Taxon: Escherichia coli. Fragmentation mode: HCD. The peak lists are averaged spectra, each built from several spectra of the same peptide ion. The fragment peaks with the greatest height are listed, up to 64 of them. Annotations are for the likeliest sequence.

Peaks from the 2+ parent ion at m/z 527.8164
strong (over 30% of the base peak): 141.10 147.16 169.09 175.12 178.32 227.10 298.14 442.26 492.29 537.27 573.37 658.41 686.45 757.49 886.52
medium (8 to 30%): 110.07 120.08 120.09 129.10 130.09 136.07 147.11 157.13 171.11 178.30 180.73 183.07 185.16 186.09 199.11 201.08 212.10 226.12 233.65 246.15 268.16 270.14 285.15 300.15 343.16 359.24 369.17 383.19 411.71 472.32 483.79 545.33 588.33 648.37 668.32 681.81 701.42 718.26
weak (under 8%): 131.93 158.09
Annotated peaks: 175.12: y1 +R | 246.15: y2 +A | 359.24: y3 +L | 472.32: y4 +L | 573.37: y5 +T | 686.45: y6 +L | 757.49: y7 +A | 886.52: y8 +E | 492.29: y9++ +P | 169.09: b2 +AP | 298.14: b3 +E | 369.17: b4 +A | 158.09: y1-NH3 | 141.10: a2 | 270.14: a3 | 183.07: int. EA-H2O | 199.11: int. PE-CO | 201.08: int. EA | 227.10: int. PE
Best candidate: APEALTLLAR (confidence 0.99)
PTMs: none
Molecular formula: C47H83N13O14
Calculated monoisotopic mass: 1053.6182 Da
Matched intensity: 53%
Cleavages seen: 9 of 9
Organism: Escherichia coli
Stretches of unproven order: none